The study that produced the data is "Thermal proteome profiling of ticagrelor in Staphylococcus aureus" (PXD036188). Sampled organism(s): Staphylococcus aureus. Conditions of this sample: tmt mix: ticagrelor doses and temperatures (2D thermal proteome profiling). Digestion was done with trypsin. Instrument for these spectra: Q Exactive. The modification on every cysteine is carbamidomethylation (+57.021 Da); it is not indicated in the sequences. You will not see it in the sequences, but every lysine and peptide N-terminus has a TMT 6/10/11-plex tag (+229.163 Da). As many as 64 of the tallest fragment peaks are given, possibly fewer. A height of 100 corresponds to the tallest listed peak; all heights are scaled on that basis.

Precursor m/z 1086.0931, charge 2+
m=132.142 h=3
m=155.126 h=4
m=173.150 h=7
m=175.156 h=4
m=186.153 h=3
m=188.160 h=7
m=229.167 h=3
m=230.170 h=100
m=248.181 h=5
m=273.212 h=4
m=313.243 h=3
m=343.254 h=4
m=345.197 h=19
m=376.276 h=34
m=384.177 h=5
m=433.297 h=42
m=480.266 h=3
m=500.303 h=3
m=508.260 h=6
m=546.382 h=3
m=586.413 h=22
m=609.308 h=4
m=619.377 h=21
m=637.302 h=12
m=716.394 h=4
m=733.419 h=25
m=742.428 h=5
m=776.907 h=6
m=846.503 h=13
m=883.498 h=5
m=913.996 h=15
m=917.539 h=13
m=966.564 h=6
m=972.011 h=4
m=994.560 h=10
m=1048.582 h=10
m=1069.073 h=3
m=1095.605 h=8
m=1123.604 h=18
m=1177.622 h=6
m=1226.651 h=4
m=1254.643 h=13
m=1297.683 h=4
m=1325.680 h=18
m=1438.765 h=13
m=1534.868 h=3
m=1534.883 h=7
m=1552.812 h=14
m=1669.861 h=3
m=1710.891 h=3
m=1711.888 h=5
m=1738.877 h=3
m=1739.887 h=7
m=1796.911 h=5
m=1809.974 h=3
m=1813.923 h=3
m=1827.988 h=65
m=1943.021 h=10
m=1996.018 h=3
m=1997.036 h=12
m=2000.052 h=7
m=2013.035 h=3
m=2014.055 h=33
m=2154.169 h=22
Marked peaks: 230.17 = intact tag; 345.20 = b(1); 376.28 = y(1); 433.30 = y(2); 480.27 = a(2); 508.26 = b(2); 609.31 = a(3); 619.38 = y(3); 637.30 = b(3); 716.39 = y(4)-NH3; 733.42 = y(4); 776.91 = b(9)^2+; 846.50 = y(5); 914.00 = y(11)^2+; 917.54 = y(6); 966.56 = a(4); 994.56 = b(4); 1048.58 = y(7); 1095.61 = a(5); 1123.60 = b(5); 1177.62 = y(8); 1226.65 = a(6); 1254.64 = b(6); 1297.68 = a(7); 1325.68 = b(7); 1438.77 = b(8); 1534.88 = y(9); 1552.81 = b(9); 1710.89 = a(10); 1711.89 = a(10) M+1; 1738.88 = b(10); 1809.97 = y(11)-NH3
Best hit: DYEKEMALNWGK [almost certain, 99%]
Modified residues: only the fixed ones
Formula: C90[13C]12H158N19[15N]3O27S
Monoisotopic mass: 2170.1701 Da
Mass error: +0.7 ppm
Explained intensity: 63%
Bond coverage: 11 of 11
Neutral mass: 2170.172 Da
Residues whose order the peaks leave open: none